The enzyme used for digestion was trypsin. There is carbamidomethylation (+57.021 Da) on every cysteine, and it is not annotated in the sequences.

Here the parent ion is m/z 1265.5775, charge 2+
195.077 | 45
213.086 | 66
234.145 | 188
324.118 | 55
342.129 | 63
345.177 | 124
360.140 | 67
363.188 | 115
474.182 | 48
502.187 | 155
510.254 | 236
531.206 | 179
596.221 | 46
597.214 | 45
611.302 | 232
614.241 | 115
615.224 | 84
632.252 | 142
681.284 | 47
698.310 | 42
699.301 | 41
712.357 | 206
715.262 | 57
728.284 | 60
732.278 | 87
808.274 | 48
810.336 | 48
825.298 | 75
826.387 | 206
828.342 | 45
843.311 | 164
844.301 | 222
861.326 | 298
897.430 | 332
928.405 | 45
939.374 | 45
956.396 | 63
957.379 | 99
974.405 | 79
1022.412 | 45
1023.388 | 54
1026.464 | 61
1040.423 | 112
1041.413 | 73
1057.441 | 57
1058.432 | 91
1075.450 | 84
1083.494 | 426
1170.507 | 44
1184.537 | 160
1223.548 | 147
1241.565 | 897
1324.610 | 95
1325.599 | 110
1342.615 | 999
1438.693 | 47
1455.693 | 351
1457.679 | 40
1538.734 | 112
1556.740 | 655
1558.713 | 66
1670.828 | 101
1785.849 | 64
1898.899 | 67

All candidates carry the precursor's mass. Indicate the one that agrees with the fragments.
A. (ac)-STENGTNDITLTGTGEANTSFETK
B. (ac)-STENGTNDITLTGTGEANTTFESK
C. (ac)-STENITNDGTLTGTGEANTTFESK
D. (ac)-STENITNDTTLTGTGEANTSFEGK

B

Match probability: 0.99
Peak annotations: y13 1342.615, y12 1241.565, y15 1556.740, y10 1083.494, y14 1455.693, y8 897.430, b8 861.326, y4 510.254, y5 611.302, b8-17 844.301, y7 826.387, y6 712.357, y2 234.145, b5 531.206, b8-18 843.311, y11 1184.537, y12-18 1223.548, b6 632.252, y3-18 345.177, b6-18 614.241, y3 363.188, y15-18 1538.734, y13-17 1325.599, b9-17 957.379, y13-18 1324.610, b10-17 1058.432, b10 1075.450, b6-17 615.224, b9 974.405, y18 1898.899, b3 360.140, b2-18 213.086, b9-18 956.396, b3-18 342.129, y9 1026.464, b7-18 728.284, b10-18 1057.441, b4 474.182